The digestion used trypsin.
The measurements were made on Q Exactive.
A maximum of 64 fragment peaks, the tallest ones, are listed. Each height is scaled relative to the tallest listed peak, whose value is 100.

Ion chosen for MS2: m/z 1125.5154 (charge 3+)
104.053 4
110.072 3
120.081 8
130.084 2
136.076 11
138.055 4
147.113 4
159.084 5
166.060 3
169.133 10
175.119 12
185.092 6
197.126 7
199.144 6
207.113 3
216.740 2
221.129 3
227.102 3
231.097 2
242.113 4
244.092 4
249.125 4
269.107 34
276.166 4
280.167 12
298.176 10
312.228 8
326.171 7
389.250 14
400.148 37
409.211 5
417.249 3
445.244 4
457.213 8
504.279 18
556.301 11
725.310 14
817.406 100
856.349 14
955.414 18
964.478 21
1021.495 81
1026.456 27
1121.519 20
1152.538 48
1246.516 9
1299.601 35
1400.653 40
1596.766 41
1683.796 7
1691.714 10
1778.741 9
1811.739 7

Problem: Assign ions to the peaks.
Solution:
- 175.12: y1
- 276.17: y2
- 389.25: y3
- 504.28: y4
- 817.41: y7
- 409.21: y7 2+
- 964.48: y8
- 1021.50: y9
- 1152.54: y10
- 1299.60: y11
- 1400.65: y12
- 1596.77: y14
- 1683.80: y15
- 269.11: b2
- 400.15: b3
- 725.31: b6
- 856.35: b7
- 955.41: b8
- 1026.46: b9
- 1691.71: b15
- 1778.74: b16
- 169.13: PV-CO internal
- 185.09: SP internal
- 197.13: PV internal
- 221.13: TF-CO internal
- 227.10: PE internal
- 231.10: TE internal
- 244.09: EN internal
- 249.13: TF internal
- 280.17: PVT-H2O internal
- 298.18: PVT internal
- 326.17: PEV internal
- 445.24: PVTF internal
- 457.21: MPEV internal
- 104.05: immonium M
- 110.07: immonium H
- 120.08: immonium F
- 136.08: immonium Y

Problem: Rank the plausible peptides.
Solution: MHMPEVMVAYGTTENSPVTFMGFPTDDITR
Assignment confidence: secure, 99%